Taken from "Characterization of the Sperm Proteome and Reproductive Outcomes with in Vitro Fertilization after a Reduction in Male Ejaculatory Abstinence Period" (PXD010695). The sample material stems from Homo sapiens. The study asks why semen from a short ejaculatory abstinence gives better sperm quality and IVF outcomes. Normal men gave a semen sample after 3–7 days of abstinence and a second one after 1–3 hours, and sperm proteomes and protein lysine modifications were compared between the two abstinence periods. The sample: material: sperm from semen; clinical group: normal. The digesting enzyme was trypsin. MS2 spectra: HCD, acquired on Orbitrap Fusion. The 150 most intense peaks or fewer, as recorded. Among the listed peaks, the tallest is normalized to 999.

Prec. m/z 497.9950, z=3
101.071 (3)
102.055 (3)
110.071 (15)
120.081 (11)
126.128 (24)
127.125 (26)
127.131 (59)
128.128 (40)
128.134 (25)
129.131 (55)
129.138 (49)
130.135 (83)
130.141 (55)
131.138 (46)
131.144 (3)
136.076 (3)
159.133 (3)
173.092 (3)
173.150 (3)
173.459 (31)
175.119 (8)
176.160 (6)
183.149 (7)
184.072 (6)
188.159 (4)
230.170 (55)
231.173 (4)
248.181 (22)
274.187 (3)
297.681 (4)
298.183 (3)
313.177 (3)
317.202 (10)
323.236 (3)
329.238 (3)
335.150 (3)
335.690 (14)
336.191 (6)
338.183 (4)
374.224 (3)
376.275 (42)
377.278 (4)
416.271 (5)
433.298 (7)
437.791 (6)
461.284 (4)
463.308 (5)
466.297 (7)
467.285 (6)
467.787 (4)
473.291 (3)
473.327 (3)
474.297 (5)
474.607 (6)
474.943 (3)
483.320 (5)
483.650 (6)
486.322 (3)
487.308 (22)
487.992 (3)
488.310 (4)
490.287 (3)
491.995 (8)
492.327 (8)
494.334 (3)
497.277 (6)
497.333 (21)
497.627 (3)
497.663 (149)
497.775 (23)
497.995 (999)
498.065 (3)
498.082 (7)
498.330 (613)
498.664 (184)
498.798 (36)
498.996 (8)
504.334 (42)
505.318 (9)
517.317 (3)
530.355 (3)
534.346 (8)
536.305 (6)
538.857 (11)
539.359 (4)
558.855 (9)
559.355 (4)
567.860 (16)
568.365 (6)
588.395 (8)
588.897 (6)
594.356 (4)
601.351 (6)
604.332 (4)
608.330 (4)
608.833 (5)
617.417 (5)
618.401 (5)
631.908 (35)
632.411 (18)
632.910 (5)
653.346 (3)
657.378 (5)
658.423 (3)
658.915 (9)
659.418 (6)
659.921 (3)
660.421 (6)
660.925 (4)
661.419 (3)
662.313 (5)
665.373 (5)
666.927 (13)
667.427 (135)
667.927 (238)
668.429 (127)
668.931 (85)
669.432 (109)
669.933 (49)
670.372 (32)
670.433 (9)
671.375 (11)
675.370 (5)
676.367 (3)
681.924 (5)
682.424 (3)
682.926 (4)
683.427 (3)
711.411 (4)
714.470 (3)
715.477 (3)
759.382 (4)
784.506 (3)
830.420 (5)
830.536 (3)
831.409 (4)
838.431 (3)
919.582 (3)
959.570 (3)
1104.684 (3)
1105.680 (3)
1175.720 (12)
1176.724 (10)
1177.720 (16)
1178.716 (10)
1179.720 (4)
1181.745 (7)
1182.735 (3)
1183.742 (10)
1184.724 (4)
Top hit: [+229.1629]-SVTK[+229.1629]LEK[+229.1629]
Conf.: 90%
Mods: a TMT 6/10/11-plex tag on the N-terminus, a TMT 6/10/11-plex tag on K4 and a TMT 6/10/11-plex tag on K7
Monoisotopic mass: 1490.9641 Da
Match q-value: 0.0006
Species: Homo sapiens
Order not fixed by the main ion series: none
Explained peaks:
102.055	imm(E)
126.128	tag reporter
127.125	tag reporter
127.131	tag reporter
128.128	tag reporter
128.134	tag reporter
129.131	tag reporter
129.138	tag reporter
130.135	tag reporter
130.141	tag reporter
131.138	tag reporter
131.144	tag reporter
230.170	intact tag
231.173	intact tag M+1
317.202	b1
376.275	y1
377.278	y1 M+1
416.271	b2
437.791	b4^2
487.308	y2-18
488.310	y2-18 M+1
491.995	precursor-18^3
492.327	precursor-18^3 M+1
494.334	b5^2
497.995	precursor^3
498.330	precursor^3 M+1
498.664	precursor^3 M+2
498.996	precursor^3 M+3
505.318	y2
517.317	b3
538.857	y5^2
539.359	y5^2 M+1
558.855	b6^2
559.355	b6^2 M+1
588.395	y6^2
588.897	y6^2 M+1
618.401	y3